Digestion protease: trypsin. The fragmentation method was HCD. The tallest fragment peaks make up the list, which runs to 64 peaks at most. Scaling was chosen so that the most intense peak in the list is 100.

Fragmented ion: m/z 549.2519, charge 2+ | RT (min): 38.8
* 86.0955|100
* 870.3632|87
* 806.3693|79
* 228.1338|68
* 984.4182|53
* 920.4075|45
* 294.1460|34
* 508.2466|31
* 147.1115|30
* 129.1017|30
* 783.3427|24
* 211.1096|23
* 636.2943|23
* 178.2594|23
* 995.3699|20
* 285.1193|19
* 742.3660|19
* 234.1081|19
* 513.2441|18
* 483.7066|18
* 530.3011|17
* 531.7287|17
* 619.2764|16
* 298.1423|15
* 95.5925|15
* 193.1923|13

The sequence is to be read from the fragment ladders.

Charge 2+ and m/z 549.2519 put the neutral mass of the precursor at 1096.489 Da.

y series, reading in from the C-terminus, initial value water plus a proton (19.018):
y1 147.1115: +128.0937 = K
y2 294.1460: +147.0345 = M(+15.99)
y4 508.2466: +214.1006 = a gap, perhaps D + V
y5 636.2943: +128.0477 = Q
y6 783.3427: +147.0484 = M(+15.99)
y7 870.3632: +87.0205 = S
y8 984.4182: +114.0550 = N
Last y -> MH+ (whole peptide): 113.08 = L/I

Result: LNSM[+15.9949]Q[gap 214.1006]M[+15.9949]K, incomplete where a mass is shown. L is written for L/I.

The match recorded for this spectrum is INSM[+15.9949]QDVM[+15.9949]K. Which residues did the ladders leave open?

214.1006 Da is DV, whose residues add up to 214.095.
Total: 1096.489 Da calculated, 1096.489 Da from the precursor.

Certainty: confident, 99%
Fragment matches: 147.1115 y1 | 294.1460 y2 | 508.2466 y4 | 636.2943 y5 | 783.3427 y6 | 870.3632 y7 | 984.4182 y8 | 228.1338 b2 | 129.1017 y1-H2O | 619.2764 y5-NH3 | 806.3693 y7-CH4SO | 920.4075 y8-CH4SO | 483.7066 y8-H2O^2+ | 211.1096 b2-NH3 | 298.1423 b3-NH3 | 86.0955 L/I immonium